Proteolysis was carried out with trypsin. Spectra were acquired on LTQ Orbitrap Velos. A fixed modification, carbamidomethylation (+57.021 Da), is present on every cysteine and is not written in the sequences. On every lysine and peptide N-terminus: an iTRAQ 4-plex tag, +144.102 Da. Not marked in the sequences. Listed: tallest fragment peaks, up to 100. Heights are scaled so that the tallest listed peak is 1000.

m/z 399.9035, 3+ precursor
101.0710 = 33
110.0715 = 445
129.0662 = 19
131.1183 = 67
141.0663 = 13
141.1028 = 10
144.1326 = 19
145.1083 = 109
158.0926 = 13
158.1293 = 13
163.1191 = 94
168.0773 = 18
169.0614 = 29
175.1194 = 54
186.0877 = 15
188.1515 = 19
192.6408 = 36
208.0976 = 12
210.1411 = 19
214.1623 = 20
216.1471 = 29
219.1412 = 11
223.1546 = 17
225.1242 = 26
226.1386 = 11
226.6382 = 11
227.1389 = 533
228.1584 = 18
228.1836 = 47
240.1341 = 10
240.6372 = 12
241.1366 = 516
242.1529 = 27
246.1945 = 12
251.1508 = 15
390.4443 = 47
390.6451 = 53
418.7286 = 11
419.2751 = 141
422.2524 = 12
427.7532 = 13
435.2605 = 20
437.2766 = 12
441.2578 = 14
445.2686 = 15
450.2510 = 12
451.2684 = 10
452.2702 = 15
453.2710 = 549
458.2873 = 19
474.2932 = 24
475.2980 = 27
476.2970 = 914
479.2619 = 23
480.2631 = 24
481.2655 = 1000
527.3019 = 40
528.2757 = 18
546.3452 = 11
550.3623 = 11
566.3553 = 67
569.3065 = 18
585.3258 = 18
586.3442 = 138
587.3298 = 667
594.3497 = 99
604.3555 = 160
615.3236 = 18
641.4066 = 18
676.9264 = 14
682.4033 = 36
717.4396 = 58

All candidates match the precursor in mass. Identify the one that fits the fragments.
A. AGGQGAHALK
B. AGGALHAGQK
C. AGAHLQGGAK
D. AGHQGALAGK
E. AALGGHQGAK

Final answer: C, AGAHLQGGAK.

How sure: firm
Peak annotations: 481.2655 b4, 476.2970 y4, 587.3298 y5-NH3, 453.2710 a4, 241.1366 b4++, 110.0715 imm H, 604.3555 y5, 419.2751 y3, 145.1083 whole tag, 594.3497 b5, 566.3553 a5, 717.4396 y6, 101.0710 imm Q, 216.1471 b1, 242.1529 int(LQ), 210.1411 y3++, 129.0662 int(GA), 188.1515 a1, 458.2873 y4-H2O, 223.1546 int(HL-CO), 186.0877 int(QG), 251.1508 int(HL), 427.7532 y7++, 158.0926 int(QG-CO), 450.2510 int(AHLQ), 418.7286 b8++